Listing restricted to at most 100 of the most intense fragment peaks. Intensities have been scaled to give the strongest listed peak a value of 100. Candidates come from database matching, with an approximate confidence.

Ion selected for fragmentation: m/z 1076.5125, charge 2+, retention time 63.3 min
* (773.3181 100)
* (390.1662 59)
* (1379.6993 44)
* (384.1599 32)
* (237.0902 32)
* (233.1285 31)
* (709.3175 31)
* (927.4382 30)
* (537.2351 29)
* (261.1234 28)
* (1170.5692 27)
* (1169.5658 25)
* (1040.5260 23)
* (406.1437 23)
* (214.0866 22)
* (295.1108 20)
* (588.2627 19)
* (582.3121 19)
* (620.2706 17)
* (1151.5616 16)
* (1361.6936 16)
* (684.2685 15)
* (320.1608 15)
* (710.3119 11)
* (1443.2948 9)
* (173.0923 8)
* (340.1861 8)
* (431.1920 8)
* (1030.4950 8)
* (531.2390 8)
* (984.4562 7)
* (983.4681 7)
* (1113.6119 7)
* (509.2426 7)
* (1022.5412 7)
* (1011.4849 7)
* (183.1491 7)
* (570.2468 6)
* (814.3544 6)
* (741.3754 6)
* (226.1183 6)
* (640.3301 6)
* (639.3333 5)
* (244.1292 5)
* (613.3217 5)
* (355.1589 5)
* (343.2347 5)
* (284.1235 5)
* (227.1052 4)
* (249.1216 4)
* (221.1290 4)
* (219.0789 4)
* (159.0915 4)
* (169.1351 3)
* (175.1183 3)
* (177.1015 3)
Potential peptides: {"TNGK[Carboxymethyl]EPELLEPIPYEFM[Oxidation]A": "very low, 35%"}
Annotation: 173.0923 -> y2-CH4SO, 219.0789 -> y2-H2O, 233.1285 -> int PY-CO, 237.0902 -> y2, 244.1292 -> int GK[Carboxymethyl], 261.1234 -> int PY, 295.1108 -> int FM[Oxidation], 320.1608 -> y3-CH4SO, 340.1861 -> int PEL, 384.1599 -> y3, 390.1662 -> int PYE, 537.2351 -> int PYEF, 570.2468 -> b5-H2O, 582.3121 -> int PELLE, 588.2627 -> b5, 684.2685 -> int PYEFM[Oxidation], 709.3175 -> y6-CH4SO, 773.3181 -> y6, 814.3544 -> b7, 927.4382 -> b8, 983.4681 -> y8, 1040.5260 -> b9, 1151.5616 -> b10-H2O, 1169.5658 -> b10, 1170.5692 -> b10 13C, 1361.6936 -> b12-H2O, 1379.6993 -> b12

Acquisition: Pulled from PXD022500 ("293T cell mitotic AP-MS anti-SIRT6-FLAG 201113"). The origin of the sample is Homo sapiens. Recorded for this sample: strain: HEK293T; material: cells; treatment: paclitaxel (mitotic arrest); time: mitosis; medium: DMEM with 10% fetal bovine serum; extract: anti-FLAG immunoprecipitation, in-gel digest. Digestion was done with trypsin. These are HCD spectra acquired on Q Exactive HF.